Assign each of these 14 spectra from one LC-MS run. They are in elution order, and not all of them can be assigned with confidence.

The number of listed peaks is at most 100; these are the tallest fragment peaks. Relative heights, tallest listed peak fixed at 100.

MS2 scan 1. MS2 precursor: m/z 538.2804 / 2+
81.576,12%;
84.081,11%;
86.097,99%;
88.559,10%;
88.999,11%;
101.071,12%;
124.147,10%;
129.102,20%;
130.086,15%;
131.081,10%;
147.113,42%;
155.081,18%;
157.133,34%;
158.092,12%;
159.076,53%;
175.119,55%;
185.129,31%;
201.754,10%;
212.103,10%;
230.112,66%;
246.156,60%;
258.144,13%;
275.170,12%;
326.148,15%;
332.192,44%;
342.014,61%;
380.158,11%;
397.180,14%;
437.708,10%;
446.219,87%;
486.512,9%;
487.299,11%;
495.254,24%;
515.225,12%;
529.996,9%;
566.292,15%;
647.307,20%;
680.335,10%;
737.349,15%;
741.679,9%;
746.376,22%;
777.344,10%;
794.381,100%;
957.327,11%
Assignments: [(147.113, "y1 +K"), (275.170, "y2 +Q"), (332.192, "y3 +G"), (495.254, "y4 +Y"), (566.292, "y5 +A"), (680.335, "y6 +N"), (794.381, "y8 +GG"), (446.219, "y9^2 +P"), (185.129, "b2 +IA"), (129.102, "y1-H2O"), (130.086, "y1-NH3"), (258.144, "y2-NH3"), (777.344, "y8-NH3"), (437.708, "y9-NH3^2"), (157.133, "a2"), (155.081, "internal-PG"), (212.103, "internal-PGG"), (326.148, "internal-PGGN"), (397.180, "internal-PGGNA"), (84.081, "immonium K-NH3"), (86.097, "immonium L/I"), (101.071, "immonium Q")]
Peptide: IAPGGNAYGQK (prob. 99%)
Order taken from the database: I1-A2

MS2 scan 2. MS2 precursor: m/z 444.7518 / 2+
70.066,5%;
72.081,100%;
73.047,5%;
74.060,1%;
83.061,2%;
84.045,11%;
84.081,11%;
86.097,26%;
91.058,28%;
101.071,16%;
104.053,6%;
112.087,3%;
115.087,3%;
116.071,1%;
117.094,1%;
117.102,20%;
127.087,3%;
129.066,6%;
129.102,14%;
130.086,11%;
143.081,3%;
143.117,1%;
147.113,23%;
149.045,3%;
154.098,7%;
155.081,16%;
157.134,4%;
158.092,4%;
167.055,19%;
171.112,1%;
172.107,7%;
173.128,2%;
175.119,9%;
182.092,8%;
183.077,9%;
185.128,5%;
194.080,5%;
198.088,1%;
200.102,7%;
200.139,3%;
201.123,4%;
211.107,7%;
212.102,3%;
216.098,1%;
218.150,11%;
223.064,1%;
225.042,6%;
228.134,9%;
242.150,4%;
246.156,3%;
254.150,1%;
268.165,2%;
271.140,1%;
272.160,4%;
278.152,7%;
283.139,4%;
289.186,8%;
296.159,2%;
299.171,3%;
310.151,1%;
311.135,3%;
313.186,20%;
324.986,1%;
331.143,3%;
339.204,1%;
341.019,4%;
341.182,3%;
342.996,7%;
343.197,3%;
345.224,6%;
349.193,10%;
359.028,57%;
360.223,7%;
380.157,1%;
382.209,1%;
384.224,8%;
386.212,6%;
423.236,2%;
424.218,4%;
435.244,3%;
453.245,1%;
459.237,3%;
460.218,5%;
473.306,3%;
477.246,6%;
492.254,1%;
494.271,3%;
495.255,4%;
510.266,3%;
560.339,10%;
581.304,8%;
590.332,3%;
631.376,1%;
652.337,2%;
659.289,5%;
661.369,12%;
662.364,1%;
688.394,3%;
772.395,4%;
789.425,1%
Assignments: [(147.113, "y1 +K"), (278.152, "y2 +M"), (349.193, "y3 +A"), (477.246, "y4 +Q"), (590.332, "y5 +I"), (661.369, "y6 +A"), (789.425, "y7 +Q"), (228.134, "b2 +VQ"), (299.171, "b3 +A"), (129.102, "y1-H2O"), (130.086, "y1-NH3"), (459.237, "y4-H2O"), (460.218, "y4-NH3"), (772.395, "y7-NH3"), (211.107, "b2-NH3"), (200.139, "a2"), (313.186, "internal-QAI"), (331.143, "internal-QAM"), (384.224, "internal-AIQA"), (72.081, "immonium V"), (84.045, "immonium Q-NH3"), (84.081, "immonium K-NH3"), (86.097, "immonium L/I"), (101.071, "immonium Q"), (104.053, "immonium M")]
Peptide: VQAIQAMK (prob. 99%)
Order taken from the database: none

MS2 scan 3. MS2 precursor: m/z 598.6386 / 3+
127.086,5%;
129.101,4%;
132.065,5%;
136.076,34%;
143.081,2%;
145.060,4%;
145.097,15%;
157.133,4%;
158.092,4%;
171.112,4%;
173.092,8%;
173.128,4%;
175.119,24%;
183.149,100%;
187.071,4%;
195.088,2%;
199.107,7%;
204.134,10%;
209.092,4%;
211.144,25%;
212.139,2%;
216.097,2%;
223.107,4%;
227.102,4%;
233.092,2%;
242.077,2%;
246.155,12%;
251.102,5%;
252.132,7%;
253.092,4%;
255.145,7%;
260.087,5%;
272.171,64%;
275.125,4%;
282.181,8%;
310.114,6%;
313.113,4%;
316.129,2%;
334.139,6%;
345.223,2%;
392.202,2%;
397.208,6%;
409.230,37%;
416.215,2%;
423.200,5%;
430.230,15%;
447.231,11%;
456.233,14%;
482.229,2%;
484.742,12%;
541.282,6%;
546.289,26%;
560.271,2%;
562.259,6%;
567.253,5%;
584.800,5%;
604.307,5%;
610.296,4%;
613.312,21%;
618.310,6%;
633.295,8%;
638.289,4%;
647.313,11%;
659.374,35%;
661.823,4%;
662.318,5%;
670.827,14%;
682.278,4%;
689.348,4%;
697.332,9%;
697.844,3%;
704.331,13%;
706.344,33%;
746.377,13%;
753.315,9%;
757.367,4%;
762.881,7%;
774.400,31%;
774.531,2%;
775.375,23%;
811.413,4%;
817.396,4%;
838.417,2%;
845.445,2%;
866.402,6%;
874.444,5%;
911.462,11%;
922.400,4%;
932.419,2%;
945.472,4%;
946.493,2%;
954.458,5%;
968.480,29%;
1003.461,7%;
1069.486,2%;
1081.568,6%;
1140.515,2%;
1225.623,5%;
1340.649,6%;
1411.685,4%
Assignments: [(175.119, "y1 +R"), (447.231, "y4 +SQG"), (562.259, "y5 +D"), (633.295, "y6 +A"), (704.331, "y7 +A"), (158.092, "y1-NH3"), (212.139, "b2-CH4SO")]
Peptide: M(ox)KTPLTEAVTAADSQGR at M+2 (prob. 55%)

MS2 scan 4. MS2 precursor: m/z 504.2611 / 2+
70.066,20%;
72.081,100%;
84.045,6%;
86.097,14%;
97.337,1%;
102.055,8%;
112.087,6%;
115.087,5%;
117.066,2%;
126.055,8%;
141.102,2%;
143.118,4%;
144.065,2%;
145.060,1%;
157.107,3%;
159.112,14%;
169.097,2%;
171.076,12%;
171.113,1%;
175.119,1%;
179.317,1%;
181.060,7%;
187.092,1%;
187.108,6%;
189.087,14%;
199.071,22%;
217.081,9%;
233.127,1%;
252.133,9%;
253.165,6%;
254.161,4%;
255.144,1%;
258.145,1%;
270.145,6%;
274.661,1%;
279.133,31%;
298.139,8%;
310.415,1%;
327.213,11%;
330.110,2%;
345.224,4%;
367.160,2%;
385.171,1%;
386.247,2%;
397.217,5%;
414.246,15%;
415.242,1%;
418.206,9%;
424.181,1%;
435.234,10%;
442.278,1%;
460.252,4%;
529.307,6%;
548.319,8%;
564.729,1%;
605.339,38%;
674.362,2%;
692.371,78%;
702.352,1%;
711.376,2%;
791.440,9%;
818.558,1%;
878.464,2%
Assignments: [(279.133, "y2 +PY"), (435.234, "y3 +R"), (548.319, "y4 +I"), (274.661, "y4^2"), (605.339, "y5 +G"), (692.371, "y6 +S"), (791.440, "y7 +V"), (878.464, "y8 +S"), (217.081, "b2 +ES"), (418.206, "y3-NH3"), (674.362, "y6-H2O"), (199.071, "b2-H2O"), (298.139, "b3-H2O"), (385.171, "b4-H2O"), (711.376, "b7-H2O"), (102.055, "a1"), (189.087, "a2"), (117.066, "internal-SG-CO"), (143.118, "internal-GI-CO"), (145.060, "internal-SG"), (159.112, "internal-SV-CO"), (169.097, "internal-SV-H2O"), (171.113, "internal-GI"), (187.108, "internal-SV"), (254.161, "internal-RP"), (258.145, "internal-SGI"), (327.213, "internal-GIR"), (414.246, "internal-SGIR"), (70.066, "immonium P"), (72.081, "immonium V"), (84.045, "immonium E-H2O"), (86.097, "immonium L/I"), (112.087, "immonium R-NH3")]
Peptide: ESVSGIRPY (prob. 99%)
Order taken from the database: P8-Y9

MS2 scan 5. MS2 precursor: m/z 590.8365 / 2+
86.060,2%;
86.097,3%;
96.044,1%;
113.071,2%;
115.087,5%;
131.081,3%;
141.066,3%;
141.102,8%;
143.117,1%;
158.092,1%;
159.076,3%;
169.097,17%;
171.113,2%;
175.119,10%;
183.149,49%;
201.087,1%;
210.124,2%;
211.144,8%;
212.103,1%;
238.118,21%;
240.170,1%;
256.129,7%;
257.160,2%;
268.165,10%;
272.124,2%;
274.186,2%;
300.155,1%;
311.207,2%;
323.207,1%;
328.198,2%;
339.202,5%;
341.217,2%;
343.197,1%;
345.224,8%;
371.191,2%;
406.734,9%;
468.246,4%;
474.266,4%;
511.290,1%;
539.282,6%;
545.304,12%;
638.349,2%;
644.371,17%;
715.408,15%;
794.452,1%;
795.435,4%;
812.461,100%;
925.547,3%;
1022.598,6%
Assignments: [(175.119, "y1 +R"), (274.186, "y2 +V"), (345.224, "y3 +A"), (474.266, "y4 +E"), (545.304, "y5 +A"), (644.371, "y6 +V"), (715.408, "y7 +A"), (812.461, "y8 +P"), (406.734, "y8^2"), (925.547, "y9 +I"), (1022.598, "y10 +P"), (159.076, "b2 +GT"), (256.129, "b3 +P"), (158.092, "y1-NH3"), (257.160, "y2-NH3"), (328.198, "y3-NH3"), (794.452, "y8-H2O"), (795.435, "y8-NH3"), (141.066, "b2-H2O"), (238.118, "b3-H2O"), (131.081, "a2"), (141.102, "internal-PA-CO"), (143.117, "internal-AV-CO"), (169.097, "internal-PA"), (171.113, "internal-AV"), (183.149, "internal-PI-CO"), (201.087, "internal-AE"), (211.144, "internal-PI"), (268.165, "internal-PAV"), (272.124, "internal-AEA"), (300.155, "internal-VAE"), (339.202, "internal-PAVA"), (371.191, "internal-AVAE"), (468.246, "internal-PAVAE"), (539.282, "internal-PAVAEA"), (86.097, "immonium L/I")]
Peptide: GTPIPAVAEAVR (prob. 99%)
Order taken from the database: G1-T2

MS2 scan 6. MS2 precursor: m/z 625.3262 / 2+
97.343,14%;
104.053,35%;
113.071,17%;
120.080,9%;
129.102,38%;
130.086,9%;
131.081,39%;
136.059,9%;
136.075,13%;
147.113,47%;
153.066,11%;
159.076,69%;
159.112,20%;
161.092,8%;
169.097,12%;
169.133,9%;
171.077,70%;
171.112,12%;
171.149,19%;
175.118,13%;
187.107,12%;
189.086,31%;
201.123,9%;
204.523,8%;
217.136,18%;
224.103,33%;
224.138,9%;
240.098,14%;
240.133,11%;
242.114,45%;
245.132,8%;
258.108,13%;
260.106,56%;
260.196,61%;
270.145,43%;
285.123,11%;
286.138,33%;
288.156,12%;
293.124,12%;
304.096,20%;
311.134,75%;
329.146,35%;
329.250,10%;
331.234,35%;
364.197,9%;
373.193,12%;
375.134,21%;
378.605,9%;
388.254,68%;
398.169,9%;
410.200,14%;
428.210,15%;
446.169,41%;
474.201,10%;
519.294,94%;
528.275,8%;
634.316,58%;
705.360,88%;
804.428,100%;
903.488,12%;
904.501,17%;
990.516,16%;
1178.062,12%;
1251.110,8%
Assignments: [(147.113, "y1 +K"), (260.196, "y2 +L"), (331.234, "y3 +A"), (388.254, "y4 +G"), (519.294, "y5 +M"), (634.316, "y6 +D"), (705.360, "y7 +A"), (804.428, "y8 +V"), (903.488, "y9 +V"), (990.516, "y10 +S"), (159.076, "b2 +AS"), (129.102, "y1-H2O"), (130.086, "y1-NH3"), (242.114, "b3-H2O"), (329.146, "b4-H2O"), (428.210, "b5-H2O"), (131.081, "a2"), (159.112, "internal-SV-CO"), (161.092, "internal-ST-CO"), (169.097, "internal-SV-H2O"), (171.077, "internal-ST-H2O"), (171.112, "internal-VA"), (187.107, "internal-SV"), (189.086, "internal-ST"), (260.106, "internal-MGA"), (270.145, "internal-TSV-H2O"), (286.138, "internal-VAD"), (288.156, "internal-TSV"), (304.096, "internal-DMG"), (375.134, "internal-ADMG"), (104.053, "immonium M")]
Peptide: ASTSVVADMGALK (prob. 99%)
Order taken from the database: A1-S2

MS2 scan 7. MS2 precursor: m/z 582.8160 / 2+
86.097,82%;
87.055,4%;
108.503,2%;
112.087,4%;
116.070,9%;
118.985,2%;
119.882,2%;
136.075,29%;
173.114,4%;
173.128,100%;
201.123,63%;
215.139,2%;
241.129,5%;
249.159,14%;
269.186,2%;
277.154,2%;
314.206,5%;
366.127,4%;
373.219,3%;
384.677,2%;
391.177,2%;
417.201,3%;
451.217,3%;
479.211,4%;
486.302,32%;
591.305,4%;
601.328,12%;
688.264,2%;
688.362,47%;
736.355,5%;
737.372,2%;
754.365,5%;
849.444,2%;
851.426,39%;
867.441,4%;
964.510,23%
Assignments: [(116.070, "y1 +P"), (373.219, "y3 +TR"), (486.302, "y4 +I"), (601.328, "y5 +D"), (688.362, "y6 +S"), (851.426, "y7 +Y"), (964.510, "y8 +L"), (201.123, "b2 +SL"), (314.206, "b3 +L"), (173.128, "a2"), (215.139, "internal-IT"), (249.159, "internal-LY-CO"), (277.154, "internal-LY"), (366.127, "internal-YSD"), (417.201, "internal-SDIT"), (479.211, "internal-LYSD"), (86.097, "immonium L/I"), (112.087, "immonium R-NH3"), (136.075, "immonium Y")]
Peptide: SLLYSDITRP (prob. 99%)
Order taken from the database: S1-L2, T8-R9

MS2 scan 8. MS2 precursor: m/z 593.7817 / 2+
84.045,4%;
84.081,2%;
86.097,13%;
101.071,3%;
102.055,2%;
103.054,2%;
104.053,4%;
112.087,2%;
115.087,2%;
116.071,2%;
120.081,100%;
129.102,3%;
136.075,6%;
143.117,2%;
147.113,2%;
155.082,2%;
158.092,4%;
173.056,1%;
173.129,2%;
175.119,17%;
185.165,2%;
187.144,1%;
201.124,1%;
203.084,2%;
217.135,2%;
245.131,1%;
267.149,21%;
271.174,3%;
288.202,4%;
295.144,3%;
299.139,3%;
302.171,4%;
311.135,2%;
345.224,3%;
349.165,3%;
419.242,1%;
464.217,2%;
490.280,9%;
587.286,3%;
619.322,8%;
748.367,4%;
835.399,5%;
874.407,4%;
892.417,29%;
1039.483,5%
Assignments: [(175.119, "y1 +R"), (288.202, "y2 +I"), (419.242, "y3 +M"), (490.280, "y4 +A"), (619.322, "y5 +E"), (748.367, "y6 +E"), (835.399, "y7 +S"), (892.417, "y8 +G"), (1039.483, "y9 +F"), (295.144, "b2 +FF"), (158.092, "y1-NH3"), (271.174, "y2-NH3"), (874.407, "y8-H2O"), (267.149, "a2"), (203.084, "internal-AM"), (217.135, "internal-MI-CO"), (245.131, "internal-MI"), (84.045, "immonium E-H2O"), (86.097, "immonium L/I"), (102.055, "immonium E"), (104.053, "immonium M"), (112.087, "immonium R-NH3"), (120.081, "immonium F")]
Peptide: FFGSEEAMIR (prob. 99%)
Order taken from the database: none

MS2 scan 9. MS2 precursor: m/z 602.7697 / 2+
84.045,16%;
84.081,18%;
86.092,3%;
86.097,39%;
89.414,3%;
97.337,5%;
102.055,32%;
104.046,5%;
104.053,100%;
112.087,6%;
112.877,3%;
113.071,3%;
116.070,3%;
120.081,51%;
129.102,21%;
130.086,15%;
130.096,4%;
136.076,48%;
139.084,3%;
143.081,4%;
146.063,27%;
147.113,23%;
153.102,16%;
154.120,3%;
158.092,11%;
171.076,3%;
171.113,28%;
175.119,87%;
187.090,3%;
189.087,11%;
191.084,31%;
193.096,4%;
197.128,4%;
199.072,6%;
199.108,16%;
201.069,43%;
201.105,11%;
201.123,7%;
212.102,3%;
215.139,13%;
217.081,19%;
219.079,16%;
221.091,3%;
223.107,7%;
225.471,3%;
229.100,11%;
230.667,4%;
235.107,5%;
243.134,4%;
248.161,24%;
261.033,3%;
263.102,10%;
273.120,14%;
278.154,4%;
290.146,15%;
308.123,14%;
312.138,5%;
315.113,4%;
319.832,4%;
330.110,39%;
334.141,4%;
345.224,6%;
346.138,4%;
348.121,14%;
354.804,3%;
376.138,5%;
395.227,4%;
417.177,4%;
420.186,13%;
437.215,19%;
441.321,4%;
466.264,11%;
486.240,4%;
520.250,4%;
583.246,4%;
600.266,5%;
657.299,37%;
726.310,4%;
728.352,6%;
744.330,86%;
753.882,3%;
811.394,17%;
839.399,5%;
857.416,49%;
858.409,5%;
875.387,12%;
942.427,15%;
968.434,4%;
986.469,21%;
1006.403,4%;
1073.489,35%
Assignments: [(175.119, "y1 +R"), (290.146, "y2 +D"), (437.215, "y3 +F"), (744.330, "y6 +GSY"), (857.416, "y7 +I"), (1073.489, "y9 +SE"), (219.079, "b2 +MS"), (348.121, "b3 +E"), (158.092, "y1-NH3"), (273.120, "y2-NH3"), (420.186, "y3-NH3"), (583.246, "y4-NH3"), (839.399, "y7-H2O"), (201.069, "b2-H2O"), (330.110, "b3-H2O"), (191.084, "a2"), (171.113, "internal-IG"), (189.087, "internal-SE-CO"), (199.072, "internal-SE-H2O"), (215.139, "internal-EI-CO"), (217.081, "internal-SE"), (235.107, "internal-FD-CO"), (243.134, "internal-EI"), (263.102, "internal-FD"), (308.123, "internal-GSY"), (84.045, "immonium E-H2O"), (86.097, "immonium L/I"), (102.055, "immonium E"), (104.053, "immonium M"), (112.087, "immonium R-NH3"), (120.081, "immonium F"), (136.076, "immonium Y")]
Peptide: MSEIGSYFDR (prob. 95%)
Order taken from the database: G5-Y7

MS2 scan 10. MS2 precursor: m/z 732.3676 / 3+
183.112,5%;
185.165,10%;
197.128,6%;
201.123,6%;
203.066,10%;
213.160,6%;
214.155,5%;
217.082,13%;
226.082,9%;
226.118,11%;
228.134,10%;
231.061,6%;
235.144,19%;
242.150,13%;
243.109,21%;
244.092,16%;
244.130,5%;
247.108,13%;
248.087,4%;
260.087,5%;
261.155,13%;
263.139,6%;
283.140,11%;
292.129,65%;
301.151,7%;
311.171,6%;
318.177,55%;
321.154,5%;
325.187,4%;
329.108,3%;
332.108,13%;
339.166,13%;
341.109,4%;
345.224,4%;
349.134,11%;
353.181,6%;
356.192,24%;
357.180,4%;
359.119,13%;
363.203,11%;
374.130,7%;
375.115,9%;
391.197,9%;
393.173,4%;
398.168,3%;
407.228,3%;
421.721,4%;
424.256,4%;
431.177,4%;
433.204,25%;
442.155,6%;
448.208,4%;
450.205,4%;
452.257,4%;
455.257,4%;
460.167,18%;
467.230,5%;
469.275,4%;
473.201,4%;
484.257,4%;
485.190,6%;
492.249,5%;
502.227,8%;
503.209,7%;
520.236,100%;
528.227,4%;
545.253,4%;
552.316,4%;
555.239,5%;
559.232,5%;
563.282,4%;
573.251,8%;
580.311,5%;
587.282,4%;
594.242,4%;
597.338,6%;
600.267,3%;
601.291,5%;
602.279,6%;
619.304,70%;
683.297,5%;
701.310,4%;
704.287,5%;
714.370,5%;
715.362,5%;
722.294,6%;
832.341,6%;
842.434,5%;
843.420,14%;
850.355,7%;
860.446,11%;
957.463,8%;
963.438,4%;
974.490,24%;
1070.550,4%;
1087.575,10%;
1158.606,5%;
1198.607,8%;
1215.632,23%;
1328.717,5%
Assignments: none
Peptide: unassigned

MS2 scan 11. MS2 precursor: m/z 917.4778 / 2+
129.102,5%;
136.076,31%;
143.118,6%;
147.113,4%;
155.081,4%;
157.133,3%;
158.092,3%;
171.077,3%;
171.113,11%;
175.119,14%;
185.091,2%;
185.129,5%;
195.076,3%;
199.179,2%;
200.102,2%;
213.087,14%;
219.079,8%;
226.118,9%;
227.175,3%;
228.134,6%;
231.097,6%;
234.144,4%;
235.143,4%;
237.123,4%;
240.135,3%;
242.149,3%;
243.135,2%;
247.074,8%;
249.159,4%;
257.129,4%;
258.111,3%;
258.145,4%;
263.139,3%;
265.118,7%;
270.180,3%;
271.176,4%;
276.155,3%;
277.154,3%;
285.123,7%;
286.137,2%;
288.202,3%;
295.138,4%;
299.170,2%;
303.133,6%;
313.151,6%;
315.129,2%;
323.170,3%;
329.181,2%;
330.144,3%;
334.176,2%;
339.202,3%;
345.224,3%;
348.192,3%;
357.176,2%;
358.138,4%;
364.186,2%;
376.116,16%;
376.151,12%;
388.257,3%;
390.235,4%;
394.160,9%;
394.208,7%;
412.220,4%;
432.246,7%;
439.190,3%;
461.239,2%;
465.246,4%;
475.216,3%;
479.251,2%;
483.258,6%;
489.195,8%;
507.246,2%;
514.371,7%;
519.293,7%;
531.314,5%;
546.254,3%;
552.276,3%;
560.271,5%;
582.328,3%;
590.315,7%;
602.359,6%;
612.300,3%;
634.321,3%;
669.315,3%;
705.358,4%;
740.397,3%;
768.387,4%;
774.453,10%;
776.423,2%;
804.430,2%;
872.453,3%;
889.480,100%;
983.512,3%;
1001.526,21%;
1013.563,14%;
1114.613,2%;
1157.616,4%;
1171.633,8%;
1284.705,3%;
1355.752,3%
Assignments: [(147.113, "y1 +K"), (388.257, "y4 +GAL"), (519.293, "y5 +M"), (634.321, "y6 +D"), (705.358, "y7 +A"), (804.430, "y8 +V"), (171.113, "b2 +AV"), (270.180, "b3 +V"), (129.102, "y1-H2O"), (872.453, "y18-H2O^2"), (143.118, "a2")]
Peptide: AVVQADASTSVVADMGALK at M+1 (prob. 80%)

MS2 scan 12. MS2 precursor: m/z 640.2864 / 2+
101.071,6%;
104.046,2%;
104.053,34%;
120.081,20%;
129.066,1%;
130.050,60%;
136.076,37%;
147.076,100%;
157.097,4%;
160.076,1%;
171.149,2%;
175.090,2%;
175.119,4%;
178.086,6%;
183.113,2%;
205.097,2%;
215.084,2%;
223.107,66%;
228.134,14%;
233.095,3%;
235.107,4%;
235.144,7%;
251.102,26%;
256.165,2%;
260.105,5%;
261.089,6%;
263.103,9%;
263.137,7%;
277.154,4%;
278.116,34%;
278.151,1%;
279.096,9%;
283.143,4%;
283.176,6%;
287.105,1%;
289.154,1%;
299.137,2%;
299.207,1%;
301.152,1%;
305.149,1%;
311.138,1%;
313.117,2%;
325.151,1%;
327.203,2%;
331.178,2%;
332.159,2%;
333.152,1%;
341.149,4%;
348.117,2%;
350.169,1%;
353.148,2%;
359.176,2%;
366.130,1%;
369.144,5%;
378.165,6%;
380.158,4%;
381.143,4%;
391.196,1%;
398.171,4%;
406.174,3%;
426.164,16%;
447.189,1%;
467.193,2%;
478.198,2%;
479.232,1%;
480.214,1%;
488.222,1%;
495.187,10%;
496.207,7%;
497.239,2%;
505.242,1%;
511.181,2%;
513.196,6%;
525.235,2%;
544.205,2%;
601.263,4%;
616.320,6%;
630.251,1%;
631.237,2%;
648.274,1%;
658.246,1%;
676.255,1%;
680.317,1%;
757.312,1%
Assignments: [(147.076, "y1 +Q"), (278.116, "y2 +M"), (406.174, "y4 +GA"), (505.242, "y5 +V"), (251.102, "b2 +SY"), (398.171, "b3 +F"), (513.196, "b4 +D"), (676.255, "b5 +Y"), (129.066, "y1-H2O"), (130.050, "y1-NH3"), (260.105, "y2-H2O"), (261.089, "y2-NH3"), (233.095, "b2-H2O"), (380.158, "b3-H2O"), (495.187, "b4-H2O"), (658.246, "b5-H2O"), (757.312, "b6-H2O"), (223.107, "a2"), (157.097, "internal-VG"), (228.134, "internal-VGA"), (235.107, "internal-FD-CO"), (235.144, "internal-YV-CO"), (256.165, "internal-VVG"), (263.103, "internal-FD"), (263.137, "internal-YV"), (279.096, "internal-DY"), (283.143, "internal-YF-CO"), (311.138, "internal-YF"), (327.203, "internal-VVGA"), (359.176, "internal-VGAM"), (378.165, "internal-DYV"), (426.164, "internal-YFD"), (525.235, "internal-FDYV"), (101.071, "immonium Q"), (104.053, "immonium M"), (120.081, "immonium F"), (136.076, "immonium Y")]
Peptide: SYFDYVVGAMQ (prob. 99%)
Order taken from the database: S1-Y2, G8-A9

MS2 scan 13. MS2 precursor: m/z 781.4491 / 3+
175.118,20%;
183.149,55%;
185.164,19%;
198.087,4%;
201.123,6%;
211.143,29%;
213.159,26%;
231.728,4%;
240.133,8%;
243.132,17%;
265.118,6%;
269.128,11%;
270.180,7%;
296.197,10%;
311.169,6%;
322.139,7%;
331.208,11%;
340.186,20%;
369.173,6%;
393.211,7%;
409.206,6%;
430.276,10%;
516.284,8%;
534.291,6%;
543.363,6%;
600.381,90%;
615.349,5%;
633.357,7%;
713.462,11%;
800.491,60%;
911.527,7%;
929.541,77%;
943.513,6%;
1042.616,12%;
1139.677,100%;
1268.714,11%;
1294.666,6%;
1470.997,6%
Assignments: [(175.118, "y1 +R"), (331.208, "y3 +GV"), (430.276, "y4 +V"), (543.363, "y5 +I"), (600.381, "y6 +G"), (713.462, "y7 +I"), (213.159, "b2 +LV"), (534.291, "b5 +TYG"), (633.357, "b6 +V"), (296.197, "b3-H2O"), (516.284, "b5-H2O"), (615.349, "b6-H2O"), (185.164, "a2"), (270.180, "internal-GVL"), (322.139, "internal-TYG"), (340.186, "internal-PIE")]
Peptide: LVTYGVLAGDQTPIEAIGIVGVR at M+1 (prob. 90%)
Order taken from the database: L1-V2, T3-G5, L7-A16, G21-V22

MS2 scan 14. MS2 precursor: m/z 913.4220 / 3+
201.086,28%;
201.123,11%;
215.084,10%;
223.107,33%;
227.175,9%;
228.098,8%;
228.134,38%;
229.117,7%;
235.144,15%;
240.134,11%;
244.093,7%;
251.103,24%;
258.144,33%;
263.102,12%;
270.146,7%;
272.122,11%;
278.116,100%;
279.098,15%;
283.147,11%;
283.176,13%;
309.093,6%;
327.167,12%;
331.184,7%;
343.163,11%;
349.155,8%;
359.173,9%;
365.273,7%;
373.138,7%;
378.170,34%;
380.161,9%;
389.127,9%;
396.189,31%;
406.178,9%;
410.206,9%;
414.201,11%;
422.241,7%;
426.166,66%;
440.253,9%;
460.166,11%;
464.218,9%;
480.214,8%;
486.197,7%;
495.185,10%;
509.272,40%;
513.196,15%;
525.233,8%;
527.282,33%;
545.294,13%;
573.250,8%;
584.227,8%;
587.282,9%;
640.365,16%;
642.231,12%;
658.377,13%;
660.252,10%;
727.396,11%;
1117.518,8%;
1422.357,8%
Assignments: [(278.116, "y2 +MQ"), (349.155, "y3 +A"), (406.178, "y4 +G"), (258.144, "b3 +SVA"), (545.294, "b6 +SSL"), (658.377, "b7 +L"), (587.282, "y6-NH3"), (240.134, "b3-H2O"), (327.167, "b4-H2O"), (414.201, "b5-H2O"), (527.282, "b6-H2O"), (640.365, "b7-H2O"), (727.396, "b8-H2O"), (228.134, "internal-VGA"), (272.122, "internal-AAE"), (343.163, "internal-AAEA"), (359.173, "internal-VGAM"), (373.138, "internal-GEN(deam)A"), (389.127, "internal-SGEN(deam)"), (426.166, "internal-YFD"), (513.196, "internal-SYFD"), (525.233, "internal-FDYV")]
Peptide: SVASSLLSGEN(deam)AAEAASYFDYVVGAMQ (prob. 85%)
Order taken from the database: S1-A3, S4-L6, S8-V23, M26-Q27

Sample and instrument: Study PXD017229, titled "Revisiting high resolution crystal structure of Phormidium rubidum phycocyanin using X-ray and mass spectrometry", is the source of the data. The sample analysed here came from Phormidium rubidum A09DM. Sample conditions: strain: A09DM; material: purified phycocyanin; extract: Trypsin/Lys-C digest. Protease used: trypsin. The mass spectrometer was Q Exactive.